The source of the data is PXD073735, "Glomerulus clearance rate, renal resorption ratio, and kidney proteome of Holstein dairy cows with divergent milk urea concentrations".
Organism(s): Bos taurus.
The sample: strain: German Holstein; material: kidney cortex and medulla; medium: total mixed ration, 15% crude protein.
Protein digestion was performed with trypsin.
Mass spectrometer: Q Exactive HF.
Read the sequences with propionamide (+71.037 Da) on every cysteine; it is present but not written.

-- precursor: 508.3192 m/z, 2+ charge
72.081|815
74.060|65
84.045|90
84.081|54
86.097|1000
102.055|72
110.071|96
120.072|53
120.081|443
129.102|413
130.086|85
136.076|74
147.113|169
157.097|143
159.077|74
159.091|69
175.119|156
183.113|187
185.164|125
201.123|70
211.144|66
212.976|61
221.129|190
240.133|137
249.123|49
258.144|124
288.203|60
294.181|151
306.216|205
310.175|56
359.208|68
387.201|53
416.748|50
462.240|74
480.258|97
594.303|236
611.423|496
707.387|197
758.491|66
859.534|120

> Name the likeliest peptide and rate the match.
GVTFPLIIR (confidence 99%)

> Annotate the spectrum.
72.081	V immonium
74.060	T immonium
86.097	L/I immonium
120.081	F immonium
129.102	a2
157.097	b2
175.119	y1
183.113	int VT-H2O
201.123	int VT
211.144	int PL
221.129	int TF-CO
240.133	b3-H2O
249.123	int TF
258.144	b3
288.203	y2
306.216	y5^2
387.201	b4-H2O
611.423	y5
758.491	y6
859.534	y7

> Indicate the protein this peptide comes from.
Endothelial protein C receptor (PROCR, Q28105), residues 107 to 115.

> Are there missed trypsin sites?
No site was missed.

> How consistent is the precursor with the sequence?
The computed m/z is 508.3186; the error is therefore +1.2 ppm.

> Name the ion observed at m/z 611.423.
The signal at m/z 611.423 is annotated y5: the last 5 residues (PLIIR), charge 1+.